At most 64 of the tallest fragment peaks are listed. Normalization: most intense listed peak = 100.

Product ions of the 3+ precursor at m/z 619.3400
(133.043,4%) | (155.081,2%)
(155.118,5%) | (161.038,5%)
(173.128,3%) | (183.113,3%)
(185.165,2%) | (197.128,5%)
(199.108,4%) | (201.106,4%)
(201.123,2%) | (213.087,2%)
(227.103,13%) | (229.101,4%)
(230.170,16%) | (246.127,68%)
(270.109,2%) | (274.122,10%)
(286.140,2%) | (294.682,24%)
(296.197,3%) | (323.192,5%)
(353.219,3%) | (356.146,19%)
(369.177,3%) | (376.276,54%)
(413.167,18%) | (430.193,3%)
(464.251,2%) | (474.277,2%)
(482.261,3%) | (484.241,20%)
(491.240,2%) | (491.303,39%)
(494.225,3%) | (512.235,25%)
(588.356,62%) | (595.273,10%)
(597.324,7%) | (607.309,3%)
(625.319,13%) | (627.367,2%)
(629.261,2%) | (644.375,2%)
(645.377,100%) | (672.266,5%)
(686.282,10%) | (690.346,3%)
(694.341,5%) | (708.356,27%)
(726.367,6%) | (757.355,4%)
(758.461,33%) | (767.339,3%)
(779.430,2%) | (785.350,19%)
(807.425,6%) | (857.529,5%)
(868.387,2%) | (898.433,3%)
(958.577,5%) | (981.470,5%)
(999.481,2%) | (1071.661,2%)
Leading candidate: C(+57.02)IPEEGVLTVLGPDK(+229.16)
Reliability: almost certain, 99%
PTMs: carbamidomethylation on C1 and a TMT 6/10/11-plex tag on K15; Elemental formula: C79[13C]4H139N18[15N]O26S; Precursor error: +1.0 ppm; Share of listed intensity explained: 80%; Source protein: Kynurenine 3-monooxygenase (Kmo, Q91WN4); Protein positions: 139-153; Measured neutral mass: 1854.998 Da; Order not shown by the fragments: C1-I2, P3-E5
Fragment annotation: 133.043 -> a1, 155.081 -> int. GP, 173.128 -> int. TV-28, 183.113 -> int. TV-18, 199.108 -> int. PE-28, 201.123 -> int. TV, 213.087 -> int. PD, 227.103 -> int. PE, 230.170 -> intact tag, 246.127 -> a2, 270.109 -> int. GPD, 274.122 -> b2, 286.140 -> int. EGV, 294.682 -> y3^2, 323.192 -> y4^2, 356.146 -> int. PEE, 376.276 -> y1, 413.167 -> int. PEEG, 474.277 -> y2-17, 491.303 -> y2, 512.235 -> int. PEEGV, 588.356 -> y3, 625.319 -> int. PEEGVL, 627.367 -> y4-18, 629.261 -> b5, 645.377 -> y4, 686.282 -> b6, 757.355 -> a7, 758.461 -> y5, 767.339 -> b7-18, 785.350 -> b7, 857.529 -> y6, 898.433 -> b8, 958.577 -> y7, 981.470 -> b9-18, 999.481 -> b9, 1071.661 -> y8

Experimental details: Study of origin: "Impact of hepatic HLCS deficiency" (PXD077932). Taxonomy: Mus musculus. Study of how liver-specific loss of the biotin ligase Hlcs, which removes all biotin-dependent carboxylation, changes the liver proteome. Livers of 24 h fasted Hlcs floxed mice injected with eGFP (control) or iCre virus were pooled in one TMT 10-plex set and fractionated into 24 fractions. Sample conditions: run type: fraction series; material: liver; genotype: Hlcs floxed; time: 24 h fasted; tmt mix: eGFP-injected control and iCre-injected Hlcs liver knockout; fraction: 17. Proteolysis was carried out with trypsin. MS/MS on Orbitrap Fusion Lumos, fragmentation by HCD.